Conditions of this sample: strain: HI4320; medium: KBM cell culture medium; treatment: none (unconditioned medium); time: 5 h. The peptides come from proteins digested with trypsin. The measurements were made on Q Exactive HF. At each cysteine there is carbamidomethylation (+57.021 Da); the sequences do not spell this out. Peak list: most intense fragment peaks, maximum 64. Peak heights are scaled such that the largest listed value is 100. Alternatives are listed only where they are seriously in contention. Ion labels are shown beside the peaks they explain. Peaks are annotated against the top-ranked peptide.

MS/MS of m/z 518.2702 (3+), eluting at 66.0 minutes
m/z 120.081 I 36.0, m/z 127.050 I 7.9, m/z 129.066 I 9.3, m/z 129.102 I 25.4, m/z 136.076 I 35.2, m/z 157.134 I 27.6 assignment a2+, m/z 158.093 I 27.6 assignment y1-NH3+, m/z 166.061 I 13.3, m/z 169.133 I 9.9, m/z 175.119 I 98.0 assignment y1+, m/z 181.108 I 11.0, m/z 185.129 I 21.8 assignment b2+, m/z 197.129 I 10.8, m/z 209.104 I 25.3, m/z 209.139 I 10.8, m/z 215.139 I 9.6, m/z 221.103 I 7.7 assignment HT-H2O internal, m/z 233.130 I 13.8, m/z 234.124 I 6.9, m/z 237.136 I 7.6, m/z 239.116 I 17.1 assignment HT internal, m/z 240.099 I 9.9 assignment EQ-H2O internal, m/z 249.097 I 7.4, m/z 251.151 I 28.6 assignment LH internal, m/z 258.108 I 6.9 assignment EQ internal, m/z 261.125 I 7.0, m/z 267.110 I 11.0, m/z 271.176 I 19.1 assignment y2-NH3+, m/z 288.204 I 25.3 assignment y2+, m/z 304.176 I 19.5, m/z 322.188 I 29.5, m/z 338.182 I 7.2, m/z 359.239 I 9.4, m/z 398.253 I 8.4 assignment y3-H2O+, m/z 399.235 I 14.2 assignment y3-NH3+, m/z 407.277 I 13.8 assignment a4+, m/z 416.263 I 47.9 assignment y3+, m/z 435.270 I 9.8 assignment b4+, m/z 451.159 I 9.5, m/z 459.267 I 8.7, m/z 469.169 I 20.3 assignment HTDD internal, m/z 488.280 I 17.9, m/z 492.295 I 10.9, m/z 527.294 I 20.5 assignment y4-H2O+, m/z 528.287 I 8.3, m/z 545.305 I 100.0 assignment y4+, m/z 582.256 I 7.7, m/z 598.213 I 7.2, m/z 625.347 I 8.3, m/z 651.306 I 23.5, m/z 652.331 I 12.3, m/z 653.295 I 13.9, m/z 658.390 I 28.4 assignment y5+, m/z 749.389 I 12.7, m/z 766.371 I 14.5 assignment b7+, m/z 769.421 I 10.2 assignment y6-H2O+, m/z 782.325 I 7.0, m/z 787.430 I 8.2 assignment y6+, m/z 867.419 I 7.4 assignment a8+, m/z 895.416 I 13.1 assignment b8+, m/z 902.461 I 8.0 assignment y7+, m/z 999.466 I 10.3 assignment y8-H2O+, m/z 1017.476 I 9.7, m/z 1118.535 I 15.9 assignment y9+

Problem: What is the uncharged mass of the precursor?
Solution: 1551.789 Da, calculated as (m/z − 1.00728) × 3.

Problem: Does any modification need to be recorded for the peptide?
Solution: Modifications to report: none.

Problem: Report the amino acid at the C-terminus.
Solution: Arginine, symbol R.

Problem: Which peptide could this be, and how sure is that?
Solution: IALHTDDELEQLR, probability 99%
Probable second peptide in the scan: HAIVAITEHVCDVHELAR, charge 4, m/z 518.27; its peaks: b2+ 209.104, b3+ 322.188, y3+ 359.239, y4+ 488.280, b5+ 492.295